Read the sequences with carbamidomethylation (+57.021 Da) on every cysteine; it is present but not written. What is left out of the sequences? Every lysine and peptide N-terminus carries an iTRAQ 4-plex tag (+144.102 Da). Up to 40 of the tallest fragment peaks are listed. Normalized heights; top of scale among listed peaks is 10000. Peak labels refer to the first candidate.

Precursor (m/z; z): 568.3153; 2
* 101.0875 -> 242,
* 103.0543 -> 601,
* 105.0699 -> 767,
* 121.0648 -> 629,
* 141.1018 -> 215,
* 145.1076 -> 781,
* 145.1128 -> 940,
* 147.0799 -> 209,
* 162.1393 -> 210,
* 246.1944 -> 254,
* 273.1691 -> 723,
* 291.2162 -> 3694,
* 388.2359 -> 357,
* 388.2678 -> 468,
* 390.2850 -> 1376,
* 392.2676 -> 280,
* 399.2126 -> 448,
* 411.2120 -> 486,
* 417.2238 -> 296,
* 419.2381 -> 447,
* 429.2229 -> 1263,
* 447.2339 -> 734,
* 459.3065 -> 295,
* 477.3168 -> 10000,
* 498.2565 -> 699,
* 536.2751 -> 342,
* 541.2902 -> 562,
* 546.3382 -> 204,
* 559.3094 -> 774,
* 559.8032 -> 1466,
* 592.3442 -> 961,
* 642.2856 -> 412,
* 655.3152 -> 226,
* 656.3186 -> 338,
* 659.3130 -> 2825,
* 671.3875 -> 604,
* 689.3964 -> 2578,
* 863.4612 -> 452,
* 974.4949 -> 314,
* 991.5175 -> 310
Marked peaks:
mz,ion
291.2162,y1 +K
390.2850,y2 +V
477.3168,y3 +S
592.3442,y4 +D
689.3964,y5 +P
863.4612,y7 +SS
273.1691,b1 +Q
447.2339,b3 +SS
659.3130,b5 +PD
459.3065,y3-H2O
671.3875,y5-H2O
429.2229,b3-H2O
642.2856,b5-NH3
419.2381,a3
559.3094,precursor-H2O^2
559.8032,precursor-NH3^2
Proposed peptide: QSSPDSVK
Certainty: 99%
Mods: only the fixed ones
Molecular formula: C42[13C]6H82N12[15N]2O17
Theoretical neutral mass: 1134.6124 Da
Mass error: +3.2 ppm
Organism: Homo sapiens
Neutral mass: 1134.616 Da

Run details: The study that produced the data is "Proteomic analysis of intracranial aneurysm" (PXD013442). Sample organism: Homo sapiens. Sample details: material: brain vessel tissue; groups in itraq mix: control and three intracranial aneurysm subgroups (pooled). enzyme=trypsin. For these measurements the instrument was LTQ Orbitrap and fragmentation was done by HCD.